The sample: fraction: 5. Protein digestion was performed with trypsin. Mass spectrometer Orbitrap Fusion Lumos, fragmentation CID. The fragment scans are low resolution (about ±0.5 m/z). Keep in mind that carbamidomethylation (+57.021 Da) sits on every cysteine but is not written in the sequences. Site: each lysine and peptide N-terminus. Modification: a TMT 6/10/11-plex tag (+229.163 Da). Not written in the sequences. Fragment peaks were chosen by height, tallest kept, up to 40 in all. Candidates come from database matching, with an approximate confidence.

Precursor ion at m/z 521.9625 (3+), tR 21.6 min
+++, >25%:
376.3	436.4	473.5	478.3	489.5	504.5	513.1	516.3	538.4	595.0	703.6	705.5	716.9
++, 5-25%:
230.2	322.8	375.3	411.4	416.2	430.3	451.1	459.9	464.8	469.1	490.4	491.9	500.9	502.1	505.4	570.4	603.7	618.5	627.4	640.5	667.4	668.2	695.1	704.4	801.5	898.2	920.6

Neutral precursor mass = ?
The neutral mass is 1562.866 Da, from (m/z − 1.00728) × 3.

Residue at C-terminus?
Lysine (K).

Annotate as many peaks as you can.
  516.3 p-H2O+++
  705.5 y4
  376.3 y1
  489.5 y2
  538.4 b7++
  595.0 b8++
  490.4 y2 13C
  618.5 y3
  430.3 b5++
  322.8 b3++
  627.4 b3-NH3
  464.8 b6-H2O++
  920.6 y6

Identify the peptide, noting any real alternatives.
* REESQSEIK 99%

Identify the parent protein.
Liprin-alpha-1 (PPFIA1, Q13136), residues 1038 to 1046.